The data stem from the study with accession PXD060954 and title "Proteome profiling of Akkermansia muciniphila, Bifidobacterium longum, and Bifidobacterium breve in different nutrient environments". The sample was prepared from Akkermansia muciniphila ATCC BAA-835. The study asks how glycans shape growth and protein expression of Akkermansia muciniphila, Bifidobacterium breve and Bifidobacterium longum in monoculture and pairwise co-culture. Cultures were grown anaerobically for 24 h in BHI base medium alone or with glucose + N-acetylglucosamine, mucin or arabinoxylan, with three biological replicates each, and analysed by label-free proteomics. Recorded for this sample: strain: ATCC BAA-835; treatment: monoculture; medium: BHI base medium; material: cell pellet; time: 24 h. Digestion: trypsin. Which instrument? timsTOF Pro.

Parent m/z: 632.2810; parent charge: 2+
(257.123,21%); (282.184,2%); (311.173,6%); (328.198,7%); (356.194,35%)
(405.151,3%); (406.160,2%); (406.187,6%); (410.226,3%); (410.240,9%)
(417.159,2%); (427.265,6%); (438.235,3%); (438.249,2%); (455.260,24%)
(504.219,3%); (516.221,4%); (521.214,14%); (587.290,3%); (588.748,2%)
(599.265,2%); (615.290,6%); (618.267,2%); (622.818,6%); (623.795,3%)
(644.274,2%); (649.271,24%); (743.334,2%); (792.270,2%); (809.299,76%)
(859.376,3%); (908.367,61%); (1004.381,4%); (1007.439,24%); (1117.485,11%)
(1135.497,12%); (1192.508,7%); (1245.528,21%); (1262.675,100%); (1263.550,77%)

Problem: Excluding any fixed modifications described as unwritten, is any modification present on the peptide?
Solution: Yes. Modification(s): carbamidomethylation on C6 and carbamidomethylation on C10.

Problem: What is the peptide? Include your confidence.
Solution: AGQVVC[Carbamidomethyl]QDAC[Carbamidomethyl]R, high

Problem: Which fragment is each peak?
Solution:
prec	1263.550
y6	809.299
y7	908.367
b4	356.194
y8	1007.439
y5	649.271
b5	455.260
b3	257.123
y4	521.214
y9	1135.497
y9-H2O	1117.485
a4	328.198
y10	1192.508
y3	406.187
b6	615.290
a5	427.265
b5-NH3	438.235
y6 2+	405.151
y8 2+	504.219
y6-NH3	792.270